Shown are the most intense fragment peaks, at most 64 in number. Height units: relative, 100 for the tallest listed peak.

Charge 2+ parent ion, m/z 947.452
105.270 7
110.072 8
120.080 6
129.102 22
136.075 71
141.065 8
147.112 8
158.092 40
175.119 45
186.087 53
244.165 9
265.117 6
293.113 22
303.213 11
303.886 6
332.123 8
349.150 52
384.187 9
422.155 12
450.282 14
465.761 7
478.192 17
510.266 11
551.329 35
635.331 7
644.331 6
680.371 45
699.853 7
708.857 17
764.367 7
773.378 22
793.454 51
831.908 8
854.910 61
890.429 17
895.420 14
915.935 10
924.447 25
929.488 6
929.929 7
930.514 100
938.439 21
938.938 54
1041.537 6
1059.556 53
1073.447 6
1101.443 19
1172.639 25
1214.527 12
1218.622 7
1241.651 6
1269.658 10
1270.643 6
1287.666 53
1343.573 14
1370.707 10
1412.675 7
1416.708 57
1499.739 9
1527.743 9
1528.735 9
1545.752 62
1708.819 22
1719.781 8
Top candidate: NAYEES[+27.9949]LEHLETFKR - 90%
Monoisotopic mass: 1892.8905 Da | Intensity explained: 86% | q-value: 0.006 | Measured neutral mass: 1892.889 Da
Ion assignments:
105.270 7 ?
110.072 8 immonium H
120.080 6 immonium F
129.102 22 ?
136.075 71 immonium Y
141.065 8 ?
147.112 8 ?
158.092 40 a2
175.119 45 y1
186.087 53 b2
244.165 9 ?
265.117 6 internal YE-28
293.113 22 internal YE
303.213 11 y2
303.886 6 ?
332.123 8 b3-17
349.150 52 b3
384.187 9 ?
422.155 12 internal YEE
450.282 14 y3
465.761 7 y7^2
478.192 17 b4
510.266 11 ?
551.329 35 y4
635.331 7 y10-18^2
644.331 6 y10^2
680.371 45 y5
699.853 7 y11-18^2
708.857 17 y11^2
764.367 7 y12-18^2
773.378 22 y12^2
793.454 51 y6
831.908 8 ?
854.910 61 y13^2
890.429 17 y14^2
895.420 14 ?
915.935 10 ?
924.447 25 ?
929.488 6 ?
929.929 7 ?
930.514 100 y7
938.439 21 parent-18^2
938.938 54 parent-17^2
1041.537 6 y8-18
1059.556 53 y8
1073.447 6 a9
1101.443 19 b9
1172.639 25 y9
1214.527 12 b10
1218.622 7 ?
1241.651 6 ?
1269.658 10 y10-18
1270.643 6 y10-17
1287.666 53 y10
1343.573 14 b11
1370.707 10 ?
1412.675 7 ?
1416.708 57 y11
1499.739 9 ?
1527.743 9 y12-18
1528.735 9 y12-17
1545.752 62 y12
1708.819 22 y13
1719.781 8 b14

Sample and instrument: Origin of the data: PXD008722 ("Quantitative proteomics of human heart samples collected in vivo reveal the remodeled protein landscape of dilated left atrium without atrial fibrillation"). Species sampled: Homo sapiens. Experimental condition: material: right atrium biopsy; clinical group: mitral valve regurgitation; fraction: 9. Digestion protease: trypsin. Instrument and fragmentation method: Q Exactive, HCD.